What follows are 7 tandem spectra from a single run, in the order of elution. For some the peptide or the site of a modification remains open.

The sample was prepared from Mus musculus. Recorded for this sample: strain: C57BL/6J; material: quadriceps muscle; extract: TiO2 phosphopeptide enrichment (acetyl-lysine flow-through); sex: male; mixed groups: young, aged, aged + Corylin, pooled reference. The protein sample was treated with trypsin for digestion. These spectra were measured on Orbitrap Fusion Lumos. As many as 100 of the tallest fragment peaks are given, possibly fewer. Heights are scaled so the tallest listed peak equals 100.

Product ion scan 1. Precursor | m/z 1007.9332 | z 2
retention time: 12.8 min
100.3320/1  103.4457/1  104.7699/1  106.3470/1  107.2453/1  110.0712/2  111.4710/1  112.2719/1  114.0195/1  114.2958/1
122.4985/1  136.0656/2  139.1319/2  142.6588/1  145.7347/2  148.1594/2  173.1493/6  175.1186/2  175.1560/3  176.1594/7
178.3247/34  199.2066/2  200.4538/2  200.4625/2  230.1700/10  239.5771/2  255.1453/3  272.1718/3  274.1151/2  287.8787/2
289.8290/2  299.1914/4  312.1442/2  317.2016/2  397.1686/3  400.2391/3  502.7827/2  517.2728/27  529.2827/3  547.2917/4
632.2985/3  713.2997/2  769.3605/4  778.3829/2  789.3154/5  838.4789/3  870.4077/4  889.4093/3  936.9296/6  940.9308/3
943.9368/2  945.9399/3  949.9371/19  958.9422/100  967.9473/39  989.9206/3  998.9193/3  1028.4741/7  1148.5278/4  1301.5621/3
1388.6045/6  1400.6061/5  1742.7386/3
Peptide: (+229.16)-S(+79.97)TESGSESATHDSSAPR
ID confidence: 65%
Next best: (+229.16)-ST(+79.97)ESGSESATHDSSAPR 15%; (+229.16)-STES(+79.97)GSESATHDSSAPR 10%
The doubt is over which residue is modified.
Measured neutral mass: 2013.852 Da
Assigned peaks (first sequence): 110.07 [imm H], 175.12 [y1], 230.17 [intact tag], 255.15 [y2-NH3], 272.17 [y2], 397.17 [b1], 400.24 [b2-H3PO4], 517.27 [y5], 529.28 [b3-H3PO4], 632.30 [y6], 769.36 [y7], 870.41 [y8], 889.41 [b7-H3PO4], 958.94 [prec-H3PO4^2], 998.92 [prec-H2O^2], 1028.47 [y10], 1148.53 [b10-H3PO4], 1301.56 [y13], 1388.60 [y14], 1400.61 [b12-H3PO4]

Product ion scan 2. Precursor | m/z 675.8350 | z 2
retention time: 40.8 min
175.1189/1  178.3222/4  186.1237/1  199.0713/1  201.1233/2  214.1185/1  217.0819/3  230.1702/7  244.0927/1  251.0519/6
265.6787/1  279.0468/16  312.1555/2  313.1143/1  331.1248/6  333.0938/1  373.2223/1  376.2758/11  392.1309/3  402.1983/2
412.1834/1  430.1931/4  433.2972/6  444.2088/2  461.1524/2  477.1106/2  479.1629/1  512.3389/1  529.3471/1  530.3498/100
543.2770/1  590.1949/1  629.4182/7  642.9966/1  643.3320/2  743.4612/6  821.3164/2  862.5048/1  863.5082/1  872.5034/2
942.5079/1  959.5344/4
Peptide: C(+45.99)EISENVPGK(+229.16)
ID confidence: 99%
Molecular formula: C53[13C]4H96N13[15N]O19S2
Backbone bonds with an ion: 8 of 9
Measured neutral mass: 1349.655 Da
Stretches of unproven order: C1-E2
Assigned peaks: 186.12 [int. NV-CO], 199.07 [int. SE-H2O], 201.12 [int. IS], 214.12 [int. NV], 217.08 [int. SE], 230.17 [intact tag], 244.09 [int. EN], 251.05 [a2], 279.05 [b2], 313.11 [int. SEN-H2O], 331.12 [int. SEN], 376.28 [y1], 392.13 [b3], 430.19 [int. SENV], 433.30 [y2], 444.21 [int. ISEN], 461.15 [b4-H2O], 479.16 [b4], 512.34 [y3-H2O], 530.35 [y3], 590.19 [b5-H2O], 629.42 [y4], 743.46 [y5], 821.32 [b7], 872.50 [y6], 942.51 [y7-NH3], 959.53 [y7]

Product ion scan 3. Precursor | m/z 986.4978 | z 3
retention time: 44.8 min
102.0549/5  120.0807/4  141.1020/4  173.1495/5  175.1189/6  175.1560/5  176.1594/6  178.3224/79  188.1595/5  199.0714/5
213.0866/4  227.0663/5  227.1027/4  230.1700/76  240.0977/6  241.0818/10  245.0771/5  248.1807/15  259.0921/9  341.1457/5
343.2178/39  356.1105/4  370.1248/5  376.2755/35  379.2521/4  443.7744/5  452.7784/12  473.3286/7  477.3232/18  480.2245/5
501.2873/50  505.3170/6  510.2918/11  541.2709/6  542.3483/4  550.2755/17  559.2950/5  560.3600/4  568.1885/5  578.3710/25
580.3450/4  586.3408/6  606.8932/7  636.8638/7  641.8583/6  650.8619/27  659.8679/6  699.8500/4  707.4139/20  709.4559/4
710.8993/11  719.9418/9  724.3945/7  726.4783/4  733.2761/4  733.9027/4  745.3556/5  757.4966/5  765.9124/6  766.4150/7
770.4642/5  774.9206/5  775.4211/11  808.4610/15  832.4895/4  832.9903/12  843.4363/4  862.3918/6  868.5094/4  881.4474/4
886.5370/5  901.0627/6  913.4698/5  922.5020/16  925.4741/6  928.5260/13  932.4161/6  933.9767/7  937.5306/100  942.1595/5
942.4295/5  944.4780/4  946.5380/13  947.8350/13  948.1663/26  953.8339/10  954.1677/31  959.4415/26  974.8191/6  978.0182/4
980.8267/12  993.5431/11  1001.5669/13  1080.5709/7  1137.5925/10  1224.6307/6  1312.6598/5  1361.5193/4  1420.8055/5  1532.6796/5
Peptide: (+229.16)-TK(+229.16)SEN(+0.98)GLEFT(+79.97)SSGSANTETTK(+229.16)
ID confidence: 90%
Molecular formula: C113[13C]12H205N27[15N]3O49P
Backbone bonds with an ion: 13 of 20
Measured neutral mass: 2956.472 Da
Stretches of unproven order: T1-E4, G6-E8, F9-S11
Assigned peaks: 102.05 [imm E], 120.08 [imm F], 230.17 [intact tag], 376.28 [y1], 379.25 [b3-H2O^2], 443.77 [b4-H2O^2], 452.78 [b4^2], 477.32 [y2], 501.29 [b5-H2O^2], 510.29 [b5^2], 560.36 [y3-H2O], 578.37 [y3], 586.34 [b7-H2O^2], 650.86 [b8-H2O^2], 659.87 [b8^2], 707.41 [y4], 724.39 [b9-H2O^2], 757.50 [b3-H2O], 774.92 [b10-H3PO4^2], 808.46 [y5], 886.54 [b4-H2O], 922.50 [y6], 933.98 [b14-H3PO4^2], 953.83 [prec-H3PO4^3], 954.17 [prec-H3PO4^3 M+1], 993.54 [y7], 1001.57 [b5-H2O], 1080.57 [y8], 1137.59 [y9], 1224.63 [y10]

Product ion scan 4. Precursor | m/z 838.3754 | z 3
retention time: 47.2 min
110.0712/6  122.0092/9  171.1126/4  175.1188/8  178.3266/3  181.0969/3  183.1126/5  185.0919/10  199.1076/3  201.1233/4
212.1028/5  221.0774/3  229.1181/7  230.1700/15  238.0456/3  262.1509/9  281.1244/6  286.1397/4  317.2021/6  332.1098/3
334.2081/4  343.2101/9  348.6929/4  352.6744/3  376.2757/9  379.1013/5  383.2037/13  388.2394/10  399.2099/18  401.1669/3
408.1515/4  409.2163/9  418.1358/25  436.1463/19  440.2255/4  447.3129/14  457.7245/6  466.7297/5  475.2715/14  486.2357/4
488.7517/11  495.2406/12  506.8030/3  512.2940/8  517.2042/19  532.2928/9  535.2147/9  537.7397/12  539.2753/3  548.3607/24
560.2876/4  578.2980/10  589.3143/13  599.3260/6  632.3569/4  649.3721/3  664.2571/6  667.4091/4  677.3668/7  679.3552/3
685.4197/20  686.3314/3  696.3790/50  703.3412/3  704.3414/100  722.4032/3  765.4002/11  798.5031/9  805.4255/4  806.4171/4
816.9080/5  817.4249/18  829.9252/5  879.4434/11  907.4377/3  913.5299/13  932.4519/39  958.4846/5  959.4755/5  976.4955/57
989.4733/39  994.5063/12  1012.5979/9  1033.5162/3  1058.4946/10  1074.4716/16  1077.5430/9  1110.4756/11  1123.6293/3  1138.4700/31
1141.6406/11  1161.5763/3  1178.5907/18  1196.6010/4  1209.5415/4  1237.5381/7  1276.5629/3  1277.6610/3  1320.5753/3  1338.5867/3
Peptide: (+229.16)-SASGGDLN(+0.98)GC(+45.99)VTTPNS(+79.97)PSLHSR
ID confidence: 90%
Molecular formula: C95[13C]4H163N29[15N]O40PS2
Backbone bonds with an ion: 19 of 21
Measured neutral mass: 2512.104 Da
Stretches of unproven order: P14-S16
Assigned peaks: 110.07 [imm H], 171.11 [int. TP-CO], 175.12 [y1], 181.10 [int. TP-H2O], 183.11 [int. VT-H2O], 185.09 [int. PS], 199.11 [int. TP], 201.12 [int. VT], 212.10 [int. PN], 229.12 [int. DL], 230.17 [intact tag], 262.15 [y2], 286.14 [int. GDL], 317.20 [b1], 348.69 [y6^2], 379.10 [int. PNS(+79.97)], 383.20 [y7-H3PO4^2], 388.24 [b2], 399.21 [y3], 401.17 [int. GDLN(+0.98)], 440.23 [y8-H3PO4^2], 475.27 [b3], 488.75 [y9-H3PO4^2], 512.29 [y4], 532.29 [b4], 537.74 [y9^2], 539.28 [y10-H3PO4^2], 589.31 [b5], 599.33 [y5], 679.36 [y6-NH3], 686.33 [b6-H2O], 696.38 [y6], 704.34 [b6], 765.40 [y7-H3PO4], 817.42 [b7], 879.44 [y8-H3PO4], 932.45 [b8], 976.50 [y9-H3PO4], 989.47 [b9], 1074.47 [y9], 1077.54 [y10-H3PO4], 1110.48 [a10], 1138.47 [b10], 1178.59 [y11-H3PO4], 1209.54 [a11], 1237.54 [b11], 1276.56 [y11], 1277.66 [y12-H3PO4], 1320.58 [b12-H2O], 1338.59 [b12]

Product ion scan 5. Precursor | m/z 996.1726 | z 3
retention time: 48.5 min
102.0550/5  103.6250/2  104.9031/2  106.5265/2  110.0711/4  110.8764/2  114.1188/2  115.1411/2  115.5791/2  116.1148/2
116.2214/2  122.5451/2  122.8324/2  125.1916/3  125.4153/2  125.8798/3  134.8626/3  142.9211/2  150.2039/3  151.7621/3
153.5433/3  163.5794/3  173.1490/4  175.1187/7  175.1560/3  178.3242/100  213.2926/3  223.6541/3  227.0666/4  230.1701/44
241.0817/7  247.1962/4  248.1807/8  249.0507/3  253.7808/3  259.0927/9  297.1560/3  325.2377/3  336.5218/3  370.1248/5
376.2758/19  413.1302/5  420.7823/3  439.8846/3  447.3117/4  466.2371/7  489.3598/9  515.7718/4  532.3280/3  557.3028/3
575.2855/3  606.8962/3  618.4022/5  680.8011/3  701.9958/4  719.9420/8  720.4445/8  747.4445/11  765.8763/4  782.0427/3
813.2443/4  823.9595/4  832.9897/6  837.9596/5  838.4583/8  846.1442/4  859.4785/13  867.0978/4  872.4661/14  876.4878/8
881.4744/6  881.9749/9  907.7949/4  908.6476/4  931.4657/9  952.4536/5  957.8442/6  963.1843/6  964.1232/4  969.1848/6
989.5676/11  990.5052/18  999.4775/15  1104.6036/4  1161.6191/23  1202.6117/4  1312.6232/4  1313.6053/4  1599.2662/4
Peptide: (+229.16)-SEERAEVAESK(+229.16)C(+45.99)GDLEEELK(+229.16) selected as M+2
ID confidence: 99%
Molecular formula: C116[13C]12H213N28[15N]3O45S2
Backbone bonds with an ion: 12 of 19
Measured neutral mass: 2985.496 Da (M+2 peak)
Stretches of unproven order: S1-E3, R4-E6, A8-K11
Assigned peaks: 102.06 [imm E], 230.17 [intact tag], 376.28 [y1], 466.24 [b6^2], 489.36 [y2], 515.77 [b7^2], 575.29 [b3], 618.40 [y3], 747.44 [y4], 837.96 [b11^2], 838.46 [b11^2 M+1], 876.49 [y5], 931.47 [b6], 989.57 [y6], 1104.60 [y7], 1161.62 [y8]

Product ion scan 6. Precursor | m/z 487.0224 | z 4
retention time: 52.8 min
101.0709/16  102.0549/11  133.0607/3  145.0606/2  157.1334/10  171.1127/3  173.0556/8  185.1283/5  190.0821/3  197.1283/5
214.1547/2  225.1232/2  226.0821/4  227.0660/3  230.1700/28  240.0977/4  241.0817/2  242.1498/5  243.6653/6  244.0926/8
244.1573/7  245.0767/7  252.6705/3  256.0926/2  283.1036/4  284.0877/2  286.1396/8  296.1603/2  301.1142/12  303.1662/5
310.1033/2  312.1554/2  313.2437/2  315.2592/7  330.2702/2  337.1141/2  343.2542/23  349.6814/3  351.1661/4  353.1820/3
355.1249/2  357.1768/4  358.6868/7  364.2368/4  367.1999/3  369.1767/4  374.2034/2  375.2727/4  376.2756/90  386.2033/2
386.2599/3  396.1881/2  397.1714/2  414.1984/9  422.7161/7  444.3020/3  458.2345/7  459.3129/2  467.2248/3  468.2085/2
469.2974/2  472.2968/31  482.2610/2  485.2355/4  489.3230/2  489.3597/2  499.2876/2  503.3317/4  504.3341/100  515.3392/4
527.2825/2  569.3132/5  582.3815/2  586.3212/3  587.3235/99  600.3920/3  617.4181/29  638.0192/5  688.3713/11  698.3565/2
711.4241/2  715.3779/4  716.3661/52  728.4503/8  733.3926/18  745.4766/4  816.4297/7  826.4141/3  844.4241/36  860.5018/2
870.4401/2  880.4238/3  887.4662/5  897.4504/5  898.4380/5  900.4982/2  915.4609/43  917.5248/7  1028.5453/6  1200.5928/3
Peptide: (+229.16)-IEDEQALGS(+27.99)QLQK(+229.16)
ID confidence: 90%
Molecular formula: C78[13C]8H143N19[15N]2O29
Backbone bonds with an ion: 12 of 12
Measured neutral mass: 1944.060 Da
Stretches of unproven order: none
Assigned peaks: 101.07 [imm Q], 102.05 [imm E], 145.06 [int. GS(+27.99)-CO], 157.13 [int. AL-CO], 171.11 [int. LG], 173.06 [int. GS(+27.99)], 185.13 [int. AL], 214.15 [int. QL-CO], 226.08 [int. S(+27.99)Q-H2O], 227.07 [int. ED-H2O], 230.17 [intact tag], 242.15 [int. QL], 244.09 [int. S(+27.99)Q], 244.16 [y2-NH3^2], 245.08 [int. ED], 252.67 [y2^2], 283.10 [int. GS(+27.99)Q-H2O], 286.14 [int. LGS(+27.99)], 301.11 [int. GS(+27.99)Q], 315.26 [a1], 343.25 [b1], 357.18 [int. S(+27.99)QL], 376.28 [y1], 414.20 [int. LGS(+27.99)Q], 444.30 [a2], 472.30 [b2], 485.24 [int. S(+27.99)QLQ], 504.33 [y2], 569.31 [b3-H2O], 587.32 [b3], 600.39 [y3-NH3], 617.42 [y3], 688.37 [a4], 698.36 [b4-H2O], 716.37 [b4], 728.45 [y4-NH3], 745.48 [y4], 816.43 [a5], 826.41 [b5-H2O], 844.42 [b5], 860.50 [y5], 887.47 [a6], 897.45 [b6-H2O], 898.44 [b6-NH3], 900.50 [y6-NH3], 915.46 [b6], 917.52 [y6], 1028.55 [b7], 1200.59 [b9]

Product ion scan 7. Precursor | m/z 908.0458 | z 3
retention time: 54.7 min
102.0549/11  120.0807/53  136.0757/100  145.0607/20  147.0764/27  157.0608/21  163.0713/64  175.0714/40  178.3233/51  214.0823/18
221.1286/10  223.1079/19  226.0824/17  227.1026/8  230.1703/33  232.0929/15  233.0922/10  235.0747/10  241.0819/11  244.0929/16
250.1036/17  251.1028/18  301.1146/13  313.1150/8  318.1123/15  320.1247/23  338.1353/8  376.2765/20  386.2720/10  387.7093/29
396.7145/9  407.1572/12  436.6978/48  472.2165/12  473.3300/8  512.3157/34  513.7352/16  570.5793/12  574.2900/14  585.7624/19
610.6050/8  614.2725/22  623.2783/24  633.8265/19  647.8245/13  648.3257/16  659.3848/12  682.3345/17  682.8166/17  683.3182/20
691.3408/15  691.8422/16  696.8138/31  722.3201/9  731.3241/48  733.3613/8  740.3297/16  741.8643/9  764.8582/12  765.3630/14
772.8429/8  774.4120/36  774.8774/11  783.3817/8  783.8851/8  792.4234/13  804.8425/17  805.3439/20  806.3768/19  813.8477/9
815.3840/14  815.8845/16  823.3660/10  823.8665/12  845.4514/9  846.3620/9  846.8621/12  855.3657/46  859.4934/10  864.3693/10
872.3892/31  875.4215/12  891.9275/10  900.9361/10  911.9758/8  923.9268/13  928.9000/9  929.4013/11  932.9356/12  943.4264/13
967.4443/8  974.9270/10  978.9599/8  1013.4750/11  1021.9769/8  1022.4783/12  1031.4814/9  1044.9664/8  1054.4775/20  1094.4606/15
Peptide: (+229.16)-RGS(+79.97)FDATGSGFSM(+15.99)TFSSSSYSSSG
ID confidence: 99%
Molecular formula: C108[13C]4H166N28[15N]O46PS
Backbone bonds with an ion: 10 of 23
Measured neutral mass: 2721.116 Da
Stretches of unproven order: G2-D5, T7-G10, F15-S21, S23-G24
Assigned peaks: 120.08 [imm F], 136.08 [imm Y], 145.06 [y2-H2O], 147.08 [int. SS-CO], 157.06 [int. SS-H2O], 163.07 [y2], 175.07 [int. SS], 223.11 [int. SY-CO], 230.17 [intact tag], 232.09 [y3-H2O], 233.09 [int. SY-H2O], 235.07 [int. SM(+15.99)], 250.10 [y3], 251.10 [int. SY], 320.12 [int. SSY-H2O], 338.14 [int. SSY], 386.27 [b1], 387.71 [b5-H3PO4^2], 436.70 [b5^2], 472.22 [b6^2], 512.32 [b3-H3PO4], 513.74 [b7-H2O^2], 574.29 [b10-H3PO4^2], 585.76 [b9-H2O^2], 614.27 [b10-H2O^2], 623.28 [b10^2], 647.82 [b11-H3PO4^2], 648.33 [b11-H3PO4^2 M+1], 659.38 [b4-H3PO4], 691.34 [b12-H3PO4^2], 691.84 [b12-H3PO4^2 M+1], 696.81 [b11^2], 731.32 [b12-H2O^2], 740.33 [b12^2], 764.86 [b13-H3PO4^2], 765.36 [b13-H3PO4^2 M+1], 774.41 [b5-H3PO4], 804.84 [b13-H2O^2], 805.34 [b13-H2O^2 M+1], 813.85 [b13^2], 815.38 [b14-H3PO4^2], 815.88 [b14-H3PO4^2 M+1], 845.45 [b6-H3PO4], 855.37 [b5-NH3], 864.37 [b14^2], 872.39 [b5], 928.90 [b15-H2O^2], 929.40 [b15-H2O^2 M+1], 943.43 [b6]